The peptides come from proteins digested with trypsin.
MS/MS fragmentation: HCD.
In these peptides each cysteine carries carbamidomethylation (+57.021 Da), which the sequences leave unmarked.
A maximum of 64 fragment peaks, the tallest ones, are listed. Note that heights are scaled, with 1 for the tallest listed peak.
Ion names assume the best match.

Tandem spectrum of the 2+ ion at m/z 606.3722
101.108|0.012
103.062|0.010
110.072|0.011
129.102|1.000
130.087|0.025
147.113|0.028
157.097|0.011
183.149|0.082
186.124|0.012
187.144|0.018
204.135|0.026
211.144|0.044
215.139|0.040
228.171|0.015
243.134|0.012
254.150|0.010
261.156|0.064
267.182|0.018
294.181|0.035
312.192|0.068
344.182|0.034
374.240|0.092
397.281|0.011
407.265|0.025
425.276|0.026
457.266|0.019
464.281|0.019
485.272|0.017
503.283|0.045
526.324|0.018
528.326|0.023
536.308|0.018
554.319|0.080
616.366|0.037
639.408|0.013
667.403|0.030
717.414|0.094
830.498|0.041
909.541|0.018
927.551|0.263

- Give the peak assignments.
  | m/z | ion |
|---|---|
| 147.11 | y_1+ |
| 204.14 | y_2+ |
| 261.16 | y_3+ |
| 374.24 | y_4+ |
| 503.28 | y_5+ |
| 616.37 | y_6+ |
| 717.41 | y_7+ |
| 830.50 | y_8+ |
| 927.55 | y_9+ |
| 464.28 | y_9++ |
| 528.33 | y_10++ |
| 157.10 | b_2+ |
| 130.09 | y_1-NH3+ |
| 186.12 | y_2-H2O+ |
| 485.27 | y_5-H2O+ |
| 909.54 | y_9-H2O+ |
| 267.18 | b_3-H2O+ |
| 129.10 | a_2+ |
| 183.15 | internal PI-CO |
| 187.14 | internal IT-CO |
| 211.14 | internal PI |
| 215.14 | internal IT |
| 228.17 | internal VK |
| 243.13 | internal LE |
| 294.18 | internal PIT-H2O |
| 312.19 | internal PIT |
| 344.18 | internal TLE |
| 425.28 | internal PITL |
| 457.27 | internal ITLE |
| 554.32 | internal PITLE |
| 667.40 | internal PITLEL |
| 101.11 | immonium K |

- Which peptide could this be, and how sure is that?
  GVKPITLELGGK, 99%

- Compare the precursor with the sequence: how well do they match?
  From the calculated m/z, 606.3715, an error of +1.1 ppm follows.

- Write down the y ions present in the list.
  y1, y2, y3, y4, y5, y6, y7, y8, y9 and y10.

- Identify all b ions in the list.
  b2.